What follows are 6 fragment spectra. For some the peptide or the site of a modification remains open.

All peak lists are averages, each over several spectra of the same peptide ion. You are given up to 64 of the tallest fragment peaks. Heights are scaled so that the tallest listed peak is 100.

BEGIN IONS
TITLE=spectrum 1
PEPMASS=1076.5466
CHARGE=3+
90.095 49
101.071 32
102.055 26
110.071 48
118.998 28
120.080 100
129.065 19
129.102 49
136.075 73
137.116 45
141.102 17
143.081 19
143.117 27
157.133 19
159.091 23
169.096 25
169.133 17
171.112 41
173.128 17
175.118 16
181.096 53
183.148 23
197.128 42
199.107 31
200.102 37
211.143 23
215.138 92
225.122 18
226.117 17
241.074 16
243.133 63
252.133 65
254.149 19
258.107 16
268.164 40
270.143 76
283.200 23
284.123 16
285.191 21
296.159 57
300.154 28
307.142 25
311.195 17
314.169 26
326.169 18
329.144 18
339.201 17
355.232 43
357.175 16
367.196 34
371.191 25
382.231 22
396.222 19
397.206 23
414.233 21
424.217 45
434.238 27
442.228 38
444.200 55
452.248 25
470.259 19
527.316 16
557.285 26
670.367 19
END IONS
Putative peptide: ELAAGLPTAISLASTDQTFADDLQQLLHCGK
ID confidence: low, 60%
Runners-up: other (low, 40%)
Ion assignments: 101.07: immonium Q, 102.06: a1, 110.07: immonium H, 120.08: immonium F, 129.10: y1-H2O, 200.10: internal AAG, 215.14: a2, 225.12: b2-H2O, 243.13: b2, 252.13: internal PTA-H2O, 268.16: internal GLP, 270.14: internal PTA, 296.16: b3-H2O, 307.14: y3, 314.17: b3, 339.20: internal AGLP, 355.23: internal QLL, 357.18: internal DLQ, 367.20: b4-H2O, 414.23: a5, 424.22: b5-H2O, 442.23: b5, 444.20: y4, 470.26: internal PTAIS, 557.29: y5, 670.37: y6

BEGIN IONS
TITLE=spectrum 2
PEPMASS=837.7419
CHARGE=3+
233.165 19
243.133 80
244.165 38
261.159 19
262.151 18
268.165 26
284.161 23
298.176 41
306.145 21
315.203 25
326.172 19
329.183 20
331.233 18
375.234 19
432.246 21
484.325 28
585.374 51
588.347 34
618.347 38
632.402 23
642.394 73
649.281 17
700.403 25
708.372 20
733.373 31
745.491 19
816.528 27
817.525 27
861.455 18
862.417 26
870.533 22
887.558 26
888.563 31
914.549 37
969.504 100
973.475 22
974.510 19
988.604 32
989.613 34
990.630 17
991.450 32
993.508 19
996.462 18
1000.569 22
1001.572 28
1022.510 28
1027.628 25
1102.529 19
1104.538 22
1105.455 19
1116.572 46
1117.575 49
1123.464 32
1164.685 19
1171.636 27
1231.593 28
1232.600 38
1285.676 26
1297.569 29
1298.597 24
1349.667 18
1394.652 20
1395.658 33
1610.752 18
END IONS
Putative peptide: E(-18.01)GDLEADYQAASDHLNLVQTALR
ID confidence: low, 60%
Runners-up: other (low, 40%)
Ion assignments: 588.35: y5, 914.55: y8, 993.51: y18^2, 1027.63: y9, 1164.69: y10

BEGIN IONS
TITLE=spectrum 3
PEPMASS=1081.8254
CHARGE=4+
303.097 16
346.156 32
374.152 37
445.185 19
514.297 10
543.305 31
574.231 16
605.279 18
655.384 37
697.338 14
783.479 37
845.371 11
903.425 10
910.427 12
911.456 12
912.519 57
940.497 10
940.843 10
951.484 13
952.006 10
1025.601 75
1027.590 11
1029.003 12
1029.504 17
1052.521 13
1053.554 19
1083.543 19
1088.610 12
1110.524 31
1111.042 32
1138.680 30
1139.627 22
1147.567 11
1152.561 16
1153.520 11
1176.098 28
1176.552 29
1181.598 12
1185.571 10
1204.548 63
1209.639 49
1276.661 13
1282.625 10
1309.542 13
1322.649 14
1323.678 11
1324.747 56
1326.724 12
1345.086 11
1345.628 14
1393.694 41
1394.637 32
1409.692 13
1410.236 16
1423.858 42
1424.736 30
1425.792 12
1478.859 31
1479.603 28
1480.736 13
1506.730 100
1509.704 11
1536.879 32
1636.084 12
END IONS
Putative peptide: DTRNFFELEGIAIPHGTSAYMGPIAVLVDAIIEKIPGVNR
ID confidence: high, 90%
Runners-up: none found
PTMs: none
Chemical formula: C196H311N51O57S
Share of listed intensity explained: 53%
Backbone bonds with an ion: 18 of 39
Organism: Escherichia coli
Order not fixed by the main ion series: D1-E7, L8-E9, P14-A19, P23-V26, D29-A30, I35-R40
Ion assignments: 605.28: b10^2, 655.38: y6, 697.34: b12^2, 783.48: y7, 910.43: b7, 912.52: y8, 1025.60: y9, 1029.00: b19^2, 1029.50: b19^2 iso1, 1110.52: b20^2, 1111.04: b20^2 iso1, 1138.68: y10, 1152.56: b9, 1176.10: b21^2, 1204.55: b22^2, 1322.65: b11, 1324.75: y12, 1393.69: b12, 1394.64: b26^2, 1423.86: y13, 1506.73: b13, 1536.88: y14

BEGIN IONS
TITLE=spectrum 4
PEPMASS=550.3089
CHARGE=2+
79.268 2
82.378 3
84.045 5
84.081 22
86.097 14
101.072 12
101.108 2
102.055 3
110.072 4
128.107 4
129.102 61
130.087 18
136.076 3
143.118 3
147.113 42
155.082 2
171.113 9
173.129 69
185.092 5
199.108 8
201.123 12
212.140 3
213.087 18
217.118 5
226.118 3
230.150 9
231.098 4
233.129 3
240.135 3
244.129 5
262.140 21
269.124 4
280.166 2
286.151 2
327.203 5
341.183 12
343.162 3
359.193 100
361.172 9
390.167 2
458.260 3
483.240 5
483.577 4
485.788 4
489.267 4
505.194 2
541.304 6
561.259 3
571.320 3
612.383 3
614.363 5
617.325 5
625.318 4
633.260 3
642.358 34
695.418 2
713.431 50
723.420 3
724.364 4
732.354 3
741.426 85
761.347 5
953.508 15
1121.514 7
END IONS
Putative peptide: ERIATAVPDK
ID confidence: very high, 99%
Runners-up: none found
PTMs: none
Chemical formula: C47H82N14O16
Share of listed intensity explained: 71%
Backbone bonds with an ion: 7 of 9
Organism: Escherichia coli
Order not fixed by the main ion series: I3-T5
Ion assignments: 84.05: immonium E-H2O, 84.08: immonium K-NH3, 86.10: immonium L/I, 101.11: immonium K, 102.06: a1, 129.10: y1-H2O, 130.09: y1-NH3, 143.12: internal AV-CO, 147.11: y1, 171.11: internal AV, 185.09: internal PD-CO, 213.09: internal PD, 244.13: y2-H2O, 262.14: y2, 269.12: b2-NH3, 286.15: b2, 341.18: y3-H2O, 359.19: y3, 458.26: y4, 485.79: y9^2, 541.30: p-H2O^2, 571.32: b5, 614.36: a6, 642.36: b6, 713.43: a7, 723.42: b7-H2O, 741.43: b7, 953.51: b9

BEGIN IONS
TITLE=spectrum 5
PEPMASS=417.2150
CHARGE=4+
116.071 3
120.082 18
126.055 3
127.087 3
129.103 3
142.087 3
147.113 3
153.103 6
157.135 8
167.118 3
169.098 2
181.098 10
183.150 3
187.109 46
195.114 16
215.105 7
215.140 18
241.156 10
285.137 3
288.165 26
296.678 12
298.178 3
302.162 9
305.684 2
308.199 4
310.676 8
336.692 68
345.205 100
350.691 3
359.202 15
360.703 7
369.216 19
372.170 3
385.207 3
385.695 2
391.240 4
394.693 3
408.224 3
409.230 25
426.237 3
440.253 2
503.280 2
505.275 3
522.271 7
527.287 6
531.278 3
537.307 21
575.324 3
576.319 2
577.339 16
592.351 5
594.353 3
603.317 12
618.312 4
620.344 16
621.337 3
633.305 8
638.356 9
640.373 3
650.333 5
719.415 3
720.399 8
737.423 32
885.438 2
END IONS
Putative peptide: DVFVHFSAIQGNGFK
ID confidence: high, 90%
Runners-up: none found
PTMs: none
Chemical formula: C78H112N20O21
Share of listed intensity explained: 17%
Backbone bonds with an ion: 5 of 14
Organism: Escherichia coli
Order not fixed by the main ion series: D1-V2, F3-V4, H5-I9, G11-F14
Ion assignments: 120.08: immonium F, 129.10: y1-H2O, 147.11: y1, 187.11: a2, 215.11: b2, 522.27: y5, 603.32: y11^2, 633.31: y6-NH3, 650.33: y6, 885.44: b8-H2O

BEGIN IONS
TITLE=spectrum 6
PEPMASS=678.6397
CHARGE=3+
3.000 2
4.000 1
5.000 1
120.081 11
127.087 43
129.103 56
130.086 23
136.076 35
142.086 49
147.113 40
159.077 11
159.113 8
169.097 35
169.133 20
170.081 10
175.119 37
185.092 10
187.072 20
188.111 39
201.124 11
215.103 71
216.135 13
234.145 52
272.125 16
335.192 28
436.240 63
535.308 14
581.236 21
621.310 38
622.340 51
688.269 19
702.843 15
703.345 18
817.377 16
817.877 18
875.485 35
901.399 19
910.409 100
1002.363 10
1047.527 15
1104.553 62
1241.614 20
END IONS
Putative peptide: DVGENDYHGGDGPVSVTTSK
ID confidence: very high, 99%
Runners-up: none found
PTMs: none
Chemical formula: C84H128N24O35
Share of listed intensity explained: 73%
Backbone bonds with an ion: 14 of 19
Order not fixed by the main ion series: D1-V2, N5-D6, G10-D11, G12-V14
Ion assignments: 129.10: y1-H2O, 130.09: y1-NH3, 136.08: immonium Y, 147.11: y1, 159.08: internal GE-CO, 187.07: internal GE, 201.12: internal VT, 215.10: b2, 216.14: y2-H2O, 234.15: y2, 272.13: b3, 335.19: y3, 436.24: y4, 535.31: y5, 621.31: y13^2, 622.34: y6, 702.84: y14^2, 703.35: y14^2 iso1, 817.38: y16^2, 817.88: y16^2 iso1, 875.49: y9, 901.40: y18-H2O^2, 910.41: y18^2, 1047.53: y11, 1104.55: y12, 1241.61: y13

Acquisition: Organism(s): Escherichia coli. The fragments were produced by HCD.